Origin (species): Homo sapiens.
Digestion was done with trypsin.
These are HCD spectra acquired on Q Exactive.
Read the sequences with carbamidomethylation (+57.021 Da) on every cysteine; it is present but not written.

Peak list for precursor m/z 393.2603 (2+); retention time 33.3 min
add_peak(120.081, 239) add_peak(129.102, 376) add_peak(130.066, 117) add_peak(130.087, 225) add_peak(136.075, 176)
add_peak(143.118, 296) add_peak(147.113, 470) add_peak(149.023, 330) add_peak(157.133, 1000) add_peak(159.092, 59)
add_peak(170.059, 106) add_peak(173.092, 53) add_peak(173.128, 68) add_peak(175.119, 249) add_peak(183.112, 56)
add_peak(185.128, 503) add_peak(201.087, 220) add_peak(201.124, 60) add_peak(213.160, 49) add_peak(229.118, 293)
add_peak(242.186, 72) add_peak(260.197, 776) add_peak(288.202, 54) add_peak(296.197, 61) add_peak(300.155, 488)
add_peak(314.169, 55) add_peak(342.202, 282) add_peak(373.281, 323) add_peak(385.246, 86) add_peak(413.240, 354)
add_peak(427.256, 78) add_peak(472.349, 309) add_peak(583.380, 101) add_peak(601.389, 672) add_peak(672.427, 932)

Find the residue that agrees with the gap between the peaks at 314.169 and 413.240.
The spacing comes out at 99.071. That corresponds to valine (V), residue mass 99.068.

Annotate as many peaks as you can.
* 147.11 = y1+ +K
* 260.20 = y2+ +L
* 373.28 = y3+ +I
* 472.35 = y4+ +V
* 601.39 = y5+ +E
* 672.43 = y6+ +A
* 185.13 = b2+ +LA
* 314.17 = b3+ +E
* 413.24 = b4+ +V
* 129.10 = y1-H2O+
* 130.09 = y1-NH3+
* 242.19 = y2-H2O+
* 583.38 = y5-H2O+
* 157.13 = a2+
* 385.25 = a4+
* 173.09 = AE-CO internal
* 201.09 = AE internal
* 201.12 = EV-CO internal
* 213.16 = VI internal
* 229.12 = EV internal
* 300.16 = AEV internal
* 342.20 = EVI internal

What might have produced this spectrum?
LAEVILK [99%]

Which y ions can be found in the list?
y1, y2, y3, y4, y5 and y6.

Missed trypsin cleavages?
Missed cleavages: none.